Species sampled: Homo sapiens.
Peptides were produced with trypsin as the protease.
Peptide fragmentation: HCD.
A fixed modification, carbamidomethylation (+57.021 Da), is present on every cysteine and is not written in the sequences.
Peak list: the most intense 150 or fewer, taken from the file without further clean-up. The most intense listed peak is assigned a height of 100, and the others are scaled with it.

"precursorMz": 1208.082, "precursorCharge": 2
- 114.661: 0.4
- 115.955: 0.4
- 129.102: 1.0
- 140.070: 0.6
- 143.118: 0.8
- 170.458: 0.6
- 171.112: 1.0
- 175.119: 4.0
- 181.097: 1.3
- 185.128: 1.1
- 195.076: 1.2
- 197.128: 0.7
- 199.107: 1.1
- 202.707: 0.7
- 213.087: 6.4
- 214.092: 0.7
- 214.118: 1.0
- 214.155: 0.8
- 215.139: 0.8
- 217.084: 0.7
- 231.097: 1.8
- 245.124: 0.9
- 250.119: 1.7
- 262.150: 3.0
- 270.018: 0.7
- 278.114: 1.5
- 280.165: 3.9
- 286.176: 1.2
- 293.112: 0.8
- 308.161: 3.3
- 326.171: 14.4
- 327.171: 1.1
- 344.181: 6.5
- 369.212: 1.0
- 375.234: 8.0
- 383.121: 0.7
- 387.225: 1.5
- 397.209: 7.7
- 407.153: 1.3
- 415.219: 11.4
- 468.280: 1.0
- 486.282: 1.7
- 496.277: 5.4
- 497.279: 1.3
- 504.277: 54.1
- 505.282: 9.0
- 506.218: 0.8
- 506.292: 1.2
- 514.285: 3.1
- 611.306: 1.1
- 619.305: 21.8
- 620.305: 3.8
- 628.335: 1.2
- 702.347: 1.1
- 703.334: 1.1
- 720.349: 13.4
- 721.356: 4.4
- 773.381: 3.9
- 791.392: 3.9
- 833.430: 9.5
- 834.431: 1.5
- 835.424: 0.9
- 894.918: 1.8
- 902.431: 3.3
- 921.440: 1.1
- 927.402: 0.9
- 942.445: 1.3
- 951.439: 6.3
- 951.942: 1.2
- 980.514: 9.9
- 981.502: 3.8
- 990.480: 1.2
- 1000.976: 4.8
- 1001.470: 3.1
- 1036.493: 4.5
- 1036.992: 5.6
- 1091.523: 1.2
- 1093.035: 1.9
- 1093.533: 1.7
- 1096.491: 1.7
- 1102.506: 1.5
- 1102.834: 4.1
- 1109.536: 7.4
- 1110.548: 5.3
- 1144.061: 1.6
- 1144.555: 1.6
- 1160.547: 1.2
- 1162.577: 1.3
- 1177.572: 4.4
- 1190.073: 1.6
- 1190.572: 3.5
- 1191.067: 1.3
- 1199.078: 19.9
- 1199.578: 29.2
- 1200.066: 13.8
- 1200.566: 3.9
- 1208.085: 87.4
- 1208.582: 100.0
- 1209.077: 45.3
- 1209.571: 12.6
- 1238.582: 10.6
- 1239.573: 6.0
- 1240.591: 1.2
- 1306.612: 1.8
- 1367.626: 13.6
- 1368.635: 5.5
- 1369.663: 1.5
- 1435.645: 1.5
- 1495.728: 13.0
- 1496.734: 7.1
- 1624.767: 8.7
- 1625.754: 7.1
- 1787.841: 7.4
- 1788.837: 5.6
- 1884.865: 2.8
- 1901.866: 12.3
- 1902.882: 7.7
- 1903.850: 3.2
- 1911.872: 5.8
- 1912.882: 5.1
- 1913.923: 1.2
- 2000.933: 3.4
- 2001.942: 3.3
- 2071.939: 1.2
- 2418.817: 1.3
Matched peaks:
- int(AV-CO), 143.118
- int(AV), 171.112
- y1, 175.119
- int(LA), 185.128
- int(TL-H2O), 197.128
- b2-H2O, 213.087
- b2-H2O+i, 214.092
- int(VN), 214.118
- int(TL), 215.139
- b2, 231.097
- y2-NH3, 245.124
- int(NY-CO), 250.119
- y2, 262.150
- int(NY), 278.114
- int(TLA), 286.176
- int(YE), 293.112
- b3-H2O, 326.171
- b3-H2O+i, 327.171
- b3, 344.181
- y3, 375.234
- a4, 387.225
- b4-H2O, 397.209
- int(NYE), 407.153
- b4, 415.219
- b5-H2O, 496.277
- b5-H2O+i, 497.279
- y4, 504.277
- y4+i, 505.282
- b5, 514.285
- b6-NH3, 611.306
- y5, 619.305
- y5+i, 620.305
- b6, 628.335
- y6-H2O, 702.347
- y6, 720.349
- y6+i, 721.356
- b7-H2O, 773.381
- b7, 791.392
- y7, 833.430
- y7+i, 834.431
- b8-H2O, 902.431
- y15-H2O²⁺, 942.445
- y15²⁺, 951.439
- y15²⁺+i, 951.942
- y8, 980.514
- y16²⁺, 1000.976
- y16²⁺+i, 1001.470
- y17²⁺, 1036.493
- y17²⁺+i, 1036.992
- y9-H2O, 1091.523
- y18²⁺, 1093.035
- y18²⁺+i, 1093.533
- y9, 1109.536
- y9+i, 1110.548
- b10-NH3, 1160.547
- b10, 1177.572
- prec-H2O²⁺, 1199.078
- prec-H2O²⁺+i, 1199.578
- prec²⁺, 1208.085
- prec²⁺+i, 1208.582
- prec²⁺+2i, 1209.077
- prec²⁺+3i, 1209.571
- y10, 1238.582
- b11, 1306.612
- y11, 1367.626
- y11+i, 1368.635
- b12, 1435.645
- y12, 1495.728
- y12+i, 1496.734
- y13, 1624.767
- y14, 1787.841
- y14+i, 1788.837
- y15-NH3, 1884.865
- y15, 1901.866
- y15+i, 1902.882
- b16, 1911.872
- b16+i, 1912.882
- y16, 2000.933
- y16+i, 2001.942
Peptide call: ETLAVNYEKEEEFLTN(+0.98)ELSR, probability 99%
Mods: deamidation on N16 | Calculated monoisotopic mass: 2414.1489 Da | Matched intensity: 88% | Bond coverage: 18 of 19 | Protein match: Coiled-coil domain-containing protein 6 (CCDC6, Q16204) | Location: 128-147 | Taxon: Homo sapiens | Stretches of unproven order: E1-T2